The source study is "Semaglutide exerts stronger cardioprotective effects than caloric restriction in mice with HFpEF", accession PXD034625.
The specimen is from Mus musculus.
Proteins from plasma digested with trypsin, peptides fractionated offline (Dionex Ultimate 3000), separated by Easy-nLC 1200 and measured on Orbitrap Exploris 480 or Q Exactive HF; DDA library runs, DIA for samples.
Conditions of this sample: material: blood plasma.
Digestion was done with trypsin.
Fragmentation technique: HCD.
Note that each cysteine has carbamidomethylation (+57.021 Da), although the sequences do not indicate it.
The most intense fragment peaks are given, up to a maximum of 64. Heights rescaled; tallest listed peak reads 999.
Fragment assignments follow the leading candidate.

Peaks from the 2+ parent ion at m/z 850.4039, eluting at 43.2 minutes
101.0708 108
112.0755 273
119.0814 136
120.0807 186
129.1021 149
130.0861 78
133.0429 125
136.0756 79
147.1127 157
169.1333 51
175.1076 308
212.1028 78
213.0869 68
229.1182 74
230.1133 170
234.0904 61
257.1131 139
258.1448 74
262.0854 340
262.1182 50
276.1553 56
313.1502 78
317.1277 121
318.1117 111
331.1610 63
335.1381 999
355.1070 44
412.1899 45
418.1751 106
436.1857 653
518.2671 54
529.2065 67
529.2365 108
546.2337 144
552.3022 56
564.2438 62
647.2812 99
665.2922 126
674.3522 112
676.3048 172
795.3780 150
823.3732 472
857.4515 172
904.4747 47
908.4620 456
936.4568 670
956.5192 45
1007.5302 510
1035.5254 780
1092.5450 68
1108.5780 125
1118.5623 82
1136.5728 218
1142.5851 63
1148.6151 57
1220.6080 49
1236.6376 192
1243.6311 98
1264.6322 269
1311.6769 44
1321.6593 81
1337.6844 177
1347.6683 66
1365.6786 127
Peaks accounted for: -
Leading candidate: none found
Observed mass: 1698.793 Da